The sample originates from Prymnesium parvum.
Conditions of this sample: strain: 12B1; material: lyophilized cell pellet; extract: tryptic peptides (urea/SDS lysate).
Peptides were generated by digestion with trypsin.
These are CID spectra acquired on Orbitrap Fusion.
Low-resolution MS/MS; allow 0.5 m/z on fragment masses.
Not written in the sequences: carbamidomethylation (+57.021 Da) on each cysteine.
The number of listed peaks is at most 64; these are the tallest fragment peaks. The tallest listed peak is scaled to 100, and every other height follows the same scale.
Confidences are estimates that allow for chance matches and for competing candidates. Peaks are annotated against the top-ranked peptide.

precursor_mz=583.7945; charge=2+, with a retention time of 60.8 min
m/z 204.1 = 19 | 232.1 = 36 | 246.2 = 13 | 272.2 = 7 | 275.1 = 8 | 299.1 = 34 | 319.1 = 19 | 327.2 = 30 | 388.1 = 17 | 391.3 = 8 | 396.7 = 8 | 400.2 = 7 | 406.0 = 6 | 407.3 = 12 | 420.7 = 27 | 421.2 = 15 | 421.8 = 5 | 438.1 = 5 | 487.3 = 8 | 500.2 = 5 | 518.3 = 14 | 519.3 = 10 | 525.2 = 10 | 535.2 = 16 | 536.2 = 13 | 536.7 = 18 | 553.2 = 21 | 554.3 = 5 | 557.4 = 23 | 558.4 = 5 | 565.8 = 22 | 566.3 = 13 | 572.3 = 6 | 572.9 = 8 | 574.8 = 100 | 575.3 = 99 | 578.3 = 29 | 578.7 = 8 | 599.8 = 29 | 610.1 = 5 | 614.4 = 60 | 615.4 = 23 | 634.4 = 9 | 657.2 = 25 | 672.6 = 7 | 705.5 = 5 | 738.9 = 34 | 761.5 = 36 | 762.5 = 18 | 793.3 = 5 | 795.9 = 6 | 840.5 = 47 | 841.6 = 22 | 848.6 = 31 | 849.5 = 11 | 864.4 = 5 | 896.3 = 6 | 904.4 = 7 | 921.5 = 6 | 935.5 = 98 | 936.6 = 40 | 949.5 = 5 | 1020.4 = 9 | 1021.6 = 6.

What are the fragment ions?
y2 = 246.2, y5 = 557.4, y6 = 614.4, y7 = 761.5, y8 = 848.6, y9 = 935.5, b2 = 232.1, b3 = 319.1, b4 = 406.0, b5 = 553.2, b6 = 610.1, b9 = 921.5, b10 = 1020.4, b4-18 = 388.1, b5-18 = 535.2, b9-17 = 904.4, a2 = 204.1, precursor-18^2 = 574.8, b5 isotope = 554.3, y5 isotope = 558.4, y6 isotope = 615.4, y7 isotope = 762.5, y8 isotope = 849.5, y9 isotope = 936.6, b10 isotope = 1021.6

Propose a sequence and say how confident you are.
CASSFGPTLVK
Probability correct: 99%
Not ruled out: nothing close

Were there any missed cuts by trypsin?
No missed sites.